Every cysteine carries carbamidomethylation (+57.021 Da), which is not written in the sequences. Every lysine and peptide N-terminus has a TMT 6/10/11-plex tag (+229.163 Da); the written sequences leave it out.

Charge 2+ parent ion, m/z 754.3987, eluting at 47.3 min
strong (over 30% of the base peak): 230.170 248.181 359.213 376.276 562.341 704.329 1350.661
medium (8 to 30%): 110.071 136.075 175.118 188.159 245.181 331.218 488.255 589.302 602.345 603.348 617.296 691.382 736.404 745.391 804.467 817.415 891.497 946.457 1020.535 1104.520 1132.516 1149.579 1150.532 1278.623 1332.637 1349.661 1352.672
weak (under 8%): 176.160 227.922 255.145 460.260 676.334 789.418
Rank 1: EEESIEGEK [0.99]
Modifications: only the fixed ones
Formula: C58[13C]8H108N12[15N]2O25
Theoretical neutral mass: 1506.7819 Da
Precursor error: +0.6 ppm
Bond coverage: 7 of 8
Protein's organism: Homo sapiens
Stretches of unproven order: G7-E8
Explained peaks:
| m/z | ion |
|---|---|
| 230.17 | tag ion |
| 331.22 | a1 |
| 359.21 | b1 |
| 376.28 | y1 |
| 460.26 | a2 |
| 488.26 | b2 |
| 562.34 | y3 |
| 589.30 | a3 |
| 617.30 | b3 |
| 676.33 | a4 |
| 691.38 | y4 |
| 704.33 | b4 |
| 745.39 | precursor-H2O++ |
| 789.42 | a5 |
| 804.47 | y5 |
| 817.42 | b5 |
| 891.50 | y6 |
| 946.46 | b6 |
| 1020.54 | y7 |
| 1104.52 | a8 |
| 1132.52 | b8 |
| 1149.58 | y8 |

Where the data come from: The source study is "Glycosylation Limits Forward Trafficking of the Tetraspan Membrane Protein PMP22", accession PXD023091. Sample: Homo sapiens. Conditions of this sample: strain: HEK293; material: cell lysate; treatment: anti-myc co-immunoprecipitation (PMP22 bait); extract: anti-myc immunoprecipitate; method: TMT 6-plex, MudPIT LC-MS/MS. Peptides were produced with trypsin as the protease. Precursor fragmentation: HCD.